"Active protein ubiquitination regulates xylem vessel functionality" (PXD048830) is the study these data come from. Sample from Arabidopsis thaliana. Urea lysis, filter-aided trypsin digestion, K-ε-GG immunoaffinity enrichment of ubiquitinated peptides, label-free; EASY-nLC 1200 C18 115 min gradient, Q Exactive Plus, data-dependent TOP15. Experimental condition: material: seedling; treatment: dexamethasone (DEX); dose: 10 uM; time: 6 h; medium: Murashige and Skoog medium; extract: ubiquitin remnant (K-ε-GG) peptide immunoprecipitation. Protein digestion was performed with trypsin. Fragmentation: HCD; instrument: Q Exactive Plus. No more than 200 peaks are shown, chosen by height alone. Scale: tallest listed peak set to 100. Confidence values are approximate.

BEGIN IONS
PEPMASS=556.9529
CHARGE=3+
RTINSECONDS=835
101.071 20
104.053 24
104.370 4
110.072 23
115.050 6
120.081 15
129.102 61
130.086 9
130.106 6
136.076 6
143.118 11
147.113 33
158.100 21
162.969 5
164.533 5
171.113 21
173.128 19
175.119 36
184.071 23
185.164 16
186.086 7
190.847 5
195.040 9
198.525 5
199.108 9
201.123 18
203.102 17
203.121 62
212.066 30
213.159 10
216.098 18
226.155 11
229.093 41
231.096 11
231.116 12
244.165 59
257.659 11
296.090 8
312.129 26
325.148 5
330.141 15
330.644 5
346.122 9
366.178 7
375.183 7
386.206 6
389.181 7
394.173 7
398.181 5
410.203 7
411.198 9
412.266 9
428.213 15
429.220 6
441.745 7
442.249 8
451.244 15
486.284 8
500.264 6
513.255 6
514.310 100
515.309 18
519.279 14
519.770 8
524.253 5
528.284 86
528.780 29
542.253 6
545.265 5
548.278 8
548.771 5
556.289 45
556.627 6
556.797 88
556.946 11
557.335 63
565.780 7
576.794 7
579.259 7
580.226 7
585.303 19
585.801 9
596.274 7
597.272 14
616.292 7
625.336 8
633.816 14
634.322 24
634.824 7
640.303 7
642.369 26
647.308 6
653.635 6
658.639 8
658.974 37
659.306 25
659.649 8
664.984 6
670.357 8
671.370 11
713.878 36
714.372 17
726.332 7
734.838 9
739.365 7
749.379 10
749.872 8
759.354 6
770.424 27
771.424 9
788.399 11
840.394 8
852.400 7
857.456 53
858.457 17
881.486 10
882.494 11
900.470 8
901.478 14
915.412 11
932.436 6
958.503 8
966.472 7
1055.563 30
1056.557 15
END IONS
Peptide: NNTVANPTSQQPK[GG]R
Match probability: 99%
Formula: C67H113N25O25
Theoretical neutral mass: 1667.8339 Da
Precursor error: +1.8 ppm
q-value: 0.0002
Measured neutral mass: 1667.837 Da
Ions assigned:
m/z 101.071: imm Q
m/z 175.119: y1
m/z 212.066: b2-NH3
m/z 229.093: b2
m/z 257.659: y3²⁺
m/z 312.129: b3-H2O
m/z 330.141: b3
m/z 386.206: internal NTVA
m/z 411.198: b4-H2O
m/z 514.310: y3
m/z 515.309: y3 iso1
m/z 519.279: y8-H2O²⁺
m/z 519.770: y8-NH3²⁺
m/z 528.284: y8²⁺
m/z 528.780: y8²⁺ iso1
m/z 542.253: internal PTSQQ
m/z 576.794: y9-NH3²⁺
m/z 585.303: y9²⁺
m/z 585.801: y9²⁺ iso1
m/z 596.274: b6-H2O
m/z 625.336: y4-NH3
m/z 642.369: y4
m/z 670.357: y11²⁺
m/z 770.424: y5
m/z 771.424: y5 iso1
m/z 857.456: y6
m/z 858.457: y6 iso1
m/z 958.503: y7
m/z 1055.563: y8